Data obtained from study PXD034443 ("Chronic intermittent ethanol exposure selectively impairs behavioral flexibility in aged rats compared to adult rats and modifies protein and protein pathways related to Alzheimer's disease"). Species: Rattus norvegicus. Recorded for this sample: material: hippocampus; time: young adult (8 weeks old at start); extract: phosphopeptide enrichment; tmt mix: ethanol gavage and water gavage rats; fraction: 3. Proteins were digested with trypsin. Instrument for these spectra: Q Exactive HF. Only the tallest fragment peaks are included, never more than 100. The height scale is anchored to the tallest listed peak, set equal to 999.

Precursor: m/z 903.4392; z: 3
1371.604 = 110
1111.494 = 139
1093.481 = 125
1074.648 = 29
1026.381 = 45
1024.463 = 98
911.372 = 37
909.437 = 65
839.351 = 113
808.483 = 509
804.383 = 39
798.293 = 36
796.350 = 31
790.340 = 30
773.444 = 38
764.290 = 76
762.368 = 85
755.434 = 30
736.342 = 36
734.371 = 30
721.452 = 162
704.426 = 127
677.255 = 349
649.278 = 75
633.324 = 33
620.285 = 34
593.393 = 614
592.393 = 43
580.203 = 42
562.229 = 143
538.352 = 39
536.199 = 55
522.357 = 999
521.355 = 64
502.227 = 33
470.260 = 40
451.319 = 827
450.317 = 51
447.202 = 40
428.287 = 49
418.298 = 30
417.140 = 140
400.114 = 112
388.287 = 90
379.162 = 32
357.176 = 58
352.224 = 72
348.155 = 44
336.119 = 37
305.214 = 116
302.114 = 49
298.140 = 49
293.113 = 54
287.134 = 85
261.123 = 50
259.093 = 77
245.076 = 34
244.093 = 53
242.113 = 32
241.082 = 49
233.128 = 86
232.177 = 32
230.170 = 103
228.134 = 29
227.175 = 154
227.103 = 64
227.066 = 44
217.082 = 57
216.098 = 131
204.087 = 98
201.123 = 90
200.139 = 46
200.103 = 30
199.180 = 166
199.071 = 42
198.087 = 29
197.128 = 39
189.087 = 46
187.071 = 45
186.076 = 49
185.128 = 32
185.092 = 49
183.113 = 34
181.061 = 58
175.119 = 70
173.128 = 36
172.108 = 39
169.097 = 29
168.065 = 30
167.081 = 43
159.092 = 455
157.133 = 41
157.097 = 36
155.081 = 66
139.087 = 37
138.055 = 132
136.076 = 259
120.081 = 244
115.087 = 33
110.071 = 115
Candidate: ILAGDYEFDSPYWDDISQAAK(tmtpro)
Assignment confidence: 99%
Competing matches: none found
Chemical formula: C118[13C]7H179N25[15N]2O40; Error: -0.8 ppm; Explained intensity: 72%; Cleavages seen: 13 of 20; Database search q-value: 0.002; Taxon: Rattus norvegicus; Neutral mass: 2707.296 Da; Order not shown by the fragments: A3-D5, P11-Y12, W13-I16
Fragment ions:
y1 451.319
y2 522.357
y3 593.393
y4 721.452
y5 808.483
b2 227.175
b5 470.260
b6 633.324
b7 762.368
b8 909.437
b9 1024.463
b10 1111.494
b12 1371.604
y4-NH3 704.426
b10-H2O 1093.481
a2 199.180
a7 734.371
SP-CO internal 157.097
LA-CO internal 157.133
SP-H2O internal 167.081
QA-CO internal 172.108
IS-CO internal 173.128
IS-H2O internal 183.113
SP internal 185.092
LA internal 185.128
SQ-H2O internal 198.087
QA internal 200.103
IS internal 201.123
SQ internal 216.098
PY-CO internal 233.128
AGD internal 244.093
PY internal 261.123
SQA internal 287.134
YE internal 293.113
WD internal 302.114
GDY internal 336.119
SPY internal 348.155
LAGD internal 357.176
WDD internal 417.140
PYW internal 447.202
PYWD internal 562.229
YWDD internal 580.203
PYWDD internal 677.255
PYWDDI internal 790.340
imm(F) 120.081
imm(Y) 136.076
imm(W) 159.092
tag ion 305.214